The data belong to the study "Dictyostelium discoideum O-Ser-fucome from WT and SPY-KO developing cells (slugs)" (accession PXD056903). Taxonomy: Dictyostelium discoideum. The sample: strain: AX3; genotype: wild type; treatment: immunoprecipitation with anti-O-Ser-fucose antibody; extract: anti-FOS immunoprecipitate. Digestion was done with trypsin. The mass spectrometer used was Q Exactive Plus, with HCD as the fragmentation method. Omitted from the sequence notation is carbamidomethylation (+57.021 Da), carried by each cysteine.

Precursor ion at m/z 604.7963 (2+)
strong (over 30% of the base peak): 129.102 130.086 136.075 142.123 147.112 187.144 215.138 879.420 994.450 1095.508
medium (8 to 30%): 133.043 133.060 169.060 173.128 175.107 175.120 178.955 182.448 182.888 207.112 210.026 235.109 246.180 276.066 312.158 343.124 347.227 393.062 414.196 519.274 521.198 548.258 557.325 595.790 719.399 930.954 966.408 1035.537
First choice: ITDCLSGDTVK
Estimated confidence: very high, 99%
Modified residues: only the fixed ones | Chemical formula: C49H85N13O20S | Calculated mass: 1207.5755 Da | Precursor error: +2.1 ppm | Bond coverage: 8 of 10 | Protein: Succinate dehydrogenase [ubiquinone] iron-sulfur subunit, mitochondrial (sdhB, Q55CC2) | Protein's organism: Dictyostelium discoideum | Residues the ladder does not order: L5-S6, G7-D8
Assigned peaks:
- 129.102: y1-H2O
- 130.086: y1-NH3
- 133.043: Imm-C(cam)
- 147.112: y1
- 187.144: a2
- 215.138: b2
- 246.180: y2
- 276.066: int DC
- 312.158: b3-H2O
- 347.227: y3
- 519.274: y5
- 548.258: y10++
- 595.790: p-H2O++
- 719.399: y7
- 879.420: y8
- 994.450: y9
- 1095.508: y10